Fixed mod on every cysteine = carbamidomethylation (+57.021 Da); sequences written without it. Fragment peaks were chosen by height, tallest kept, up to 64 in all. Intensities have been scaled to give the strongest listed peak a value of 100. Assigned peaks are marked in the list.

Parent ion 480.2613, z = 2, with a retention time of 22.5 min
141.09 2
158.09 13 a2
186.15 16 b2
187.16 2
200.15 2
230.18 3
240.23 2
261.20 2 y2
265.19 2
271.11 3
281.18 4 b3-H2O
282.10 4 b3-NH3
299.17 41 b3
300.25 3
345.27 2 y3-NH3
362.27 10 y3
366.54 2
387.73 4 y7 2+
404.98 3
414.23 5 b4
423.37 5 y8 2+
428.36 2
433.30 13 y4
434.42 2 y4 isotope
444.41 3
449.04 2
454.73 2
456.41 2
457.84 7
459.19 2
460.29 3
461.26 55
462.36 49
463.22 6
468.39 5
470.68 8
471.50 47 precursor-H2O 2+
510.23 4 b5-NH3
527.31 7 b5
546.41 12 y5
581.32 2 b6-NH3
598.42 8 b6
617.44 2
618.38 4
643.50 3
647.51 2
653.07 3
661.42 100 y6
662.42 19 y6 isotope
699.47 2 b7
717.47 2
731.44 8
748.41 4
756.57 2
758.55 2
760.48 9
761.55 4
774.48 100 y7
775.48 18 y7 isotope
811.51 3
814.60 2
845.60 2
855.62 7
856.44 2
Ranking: {"NAIDLATNK": 0.99}
PTMs: none
Chemical formula: C40H70N12O15
Theoretical neutral mass: 958.5084 Da
Backbone bonds with an ion: 7 of 8
From protein: Ribosome hibernation promotion factor (yvyD, P28368)
Position in protein: 75-83
Species: Bacillus subtilis
Order not fixed by the main ion series: N8-K9

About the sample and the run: The specimen is from Bacillus subtilis subsp. subtilis str. 168. Experimental condition: strain: 168 trp+; material: cells (intracellular proteins); extract: Lys-C digest; method: LTQ Orbitrap Elite, CID. Fragmentation used: CID. MS2 resolution: low (0.5 m/z tolerance).